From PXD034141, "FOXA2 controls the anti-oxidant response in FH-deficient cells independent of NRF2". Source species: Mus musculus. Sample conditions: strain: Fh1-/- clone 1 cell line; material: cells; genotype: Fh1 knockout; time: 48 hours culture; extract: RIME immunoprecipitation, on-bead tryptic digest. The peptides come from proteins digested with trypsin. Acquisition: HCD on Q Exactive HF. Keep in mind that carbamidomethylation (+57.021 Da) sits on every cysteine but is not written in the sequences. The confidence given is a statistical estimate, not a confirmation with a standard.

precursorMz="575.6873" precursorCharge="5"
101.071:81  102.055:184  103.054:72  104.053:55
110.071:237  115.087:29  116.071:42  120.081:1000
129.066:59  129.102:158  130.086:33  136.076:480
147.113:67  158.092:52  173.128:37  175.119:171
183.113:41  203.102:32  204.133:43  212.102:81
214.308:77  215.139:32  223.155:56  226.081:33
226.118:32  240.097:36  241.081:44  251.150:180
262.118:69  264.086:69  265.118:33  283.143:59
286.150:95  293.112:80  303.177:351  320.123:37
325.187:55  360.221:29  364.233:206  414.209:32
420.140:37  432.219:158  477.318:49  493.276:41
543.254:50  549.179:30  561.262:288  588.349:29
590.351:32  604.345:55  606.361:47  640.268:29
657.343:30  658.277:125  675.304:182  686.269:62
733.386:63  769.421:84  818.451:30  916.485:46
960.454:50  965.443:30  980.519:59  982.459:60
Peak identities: 120.081 = imm(F); 136.076 = imm(Y); 303.177 = y2; 561.262 = y4; 110.071 = imm(H); 364.233 = int ILH; 102.055 = imm(E); 675.304 = y5; 251.150 = int LH; 175.119 = y1; 432.219 = y3; 658.277 = y5-NH3; 286.150 = y2-NH3; 212.102 = int PN; 101.071 = imm(Q); 293.112 = int YE; 262.118 = b2; 982.459 = y8-NH3; 223.155 = int LH-CO; 325.187 = int LPN; 158.092 = y1-NH3; 960.454 = b8; 543.254 = y4-H2O; 477.318 = int ILHL; 493.276 = int EILH; 265.118 = int YE-CO; 414.209 = y3-H2O
ID: FNKEQQNAFYEILHLPNLNEEQR
Probability correct: 90%
Alternative assignments: none close
Share of listed intensity explained: 71%; Bond coverage: 7 of 22; Residues whose order the peaks leave open: F1-N2, K3-A8, F9-L18